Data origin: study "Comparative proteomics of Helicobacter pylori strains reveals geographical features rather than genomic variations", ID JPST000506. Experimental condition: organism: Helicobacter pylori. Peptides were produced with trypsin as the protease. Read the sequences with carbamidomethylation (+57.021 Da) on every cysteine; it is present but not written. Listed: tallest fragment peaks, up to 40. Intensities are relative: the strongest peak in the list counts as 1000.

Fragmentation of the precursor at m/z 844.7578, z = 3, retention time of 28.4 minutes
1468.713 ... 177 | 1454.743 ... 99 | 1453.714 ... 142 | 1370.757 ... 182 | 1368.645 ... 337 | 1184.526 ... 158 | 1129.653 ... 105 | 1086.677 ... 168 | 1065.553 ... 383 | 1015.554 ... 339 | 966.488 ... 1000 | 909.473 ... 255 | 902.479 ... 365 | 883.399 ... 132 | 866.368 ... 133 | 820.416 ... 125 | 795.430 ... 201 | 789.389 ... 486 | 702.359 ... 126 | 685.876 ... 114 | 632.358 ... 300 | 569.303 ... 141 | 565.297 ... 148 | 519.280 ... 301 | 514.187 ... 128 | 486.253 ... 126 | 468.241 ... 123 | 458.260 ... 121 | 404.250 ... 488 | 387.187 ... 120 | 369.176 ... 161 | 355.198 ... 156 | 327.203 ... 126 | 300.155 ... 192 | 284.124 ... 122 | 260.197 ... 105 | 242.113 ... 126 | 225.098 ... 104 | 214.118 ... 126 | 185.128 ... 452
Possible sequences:
  ALDSVQQLSHSSDVVGNYLDGSLK	99%
PTMs: none | Theoretical neutral mass: 2531.2504 Da | Precursor mass error: +0.5 ppm | Matched intensity: 56% | Order taken from the database: A1-L2, Q6-H10, S11-D13, G21-S22, L23-K24
Peak identities: y(2) (260.197) | y(4) (404.250) | y(5) (519.280) | y(6) (632.358) | y(7) (795.430) | y(8) (909.473) | y(9) (966.488) | y(10) (1065.553) | y(14) (1453.714) | b(2) (185.128) | b(3) (300.155) | b(4) (387.187) | b(5) (486.253) | b(13) (1368.645) | b(4)-H2O (369.176) | b(5)-H2O (468.241) | a(5) (458.260) | internal-SH (225.098)